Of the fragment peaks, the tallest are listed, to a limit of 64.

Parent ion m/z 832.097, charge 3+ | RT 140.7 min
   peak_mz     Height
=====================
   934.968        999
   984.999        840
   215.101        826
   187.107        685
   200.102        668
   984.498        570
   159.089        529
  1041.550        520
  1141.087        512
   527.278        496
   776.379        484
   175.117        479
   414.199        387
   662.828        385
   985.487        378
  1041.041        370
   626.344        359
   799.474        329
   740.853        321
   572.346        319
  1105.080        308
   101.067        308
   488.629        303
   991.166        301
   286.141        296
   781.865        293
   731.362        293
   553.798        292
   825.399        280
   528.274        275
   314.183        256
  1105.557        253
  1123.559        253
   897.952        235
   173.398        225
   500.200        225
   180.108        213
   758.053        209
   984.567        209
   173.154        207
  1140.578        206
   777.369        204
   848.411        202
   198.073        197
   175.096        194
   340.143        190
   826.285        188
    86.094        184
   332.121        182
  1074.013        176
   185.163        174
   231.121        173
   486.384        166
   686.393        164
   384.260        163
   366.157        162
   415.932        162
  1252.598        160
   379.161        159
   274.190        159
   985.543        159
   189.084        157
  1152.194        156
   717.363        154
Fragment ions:
y(1): 175.117
y(2): 274.190
y(5): 572.346
y(6): 686.393
y(7): 799.474
y(8): 985.543
y(13)++: 740.853
y(14)++: 776.379
y(17)++: 934.968
y(18)++: 984.498
y(19)++: 1041.041
y(20)++: 1105.080
y(21)++: 1140.578
b(2): 215.101
b(3): 286.141
b(4): 414.199
b(5): 527.278
b(6): 626.344
b(12): 1252.598
y(16)-NH3++: 897.952
a(2): 187.107
internal AQ: 200.102
immonium L/I: 86.094
immonium W: 159.089
y(18)++ 13C: 984.999
y(19)++ 13C: 1041.550
y(21)++ 13C: 1141.087
Match: DVAQLVGFLATDAGEWINGQIVR plus a sodium ion in place of a proton (+21.982 Da), site not determined 0.90
From protein: fructose-bisphosphate aldolase (L484_022958, W9RFS1)
Residues: 224-246
Observed mass: 2493.269 Da

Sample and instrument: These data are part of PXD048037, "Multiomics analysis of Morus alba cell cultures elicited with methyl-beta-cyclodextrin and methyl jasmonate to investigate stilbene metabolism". The sample derives from Morus alba. Digestion of the proteins employed trypsin. Peptides were fragmented with CID and the spectra were recorded on 6550 iFunnel Q-TOF LC/MS.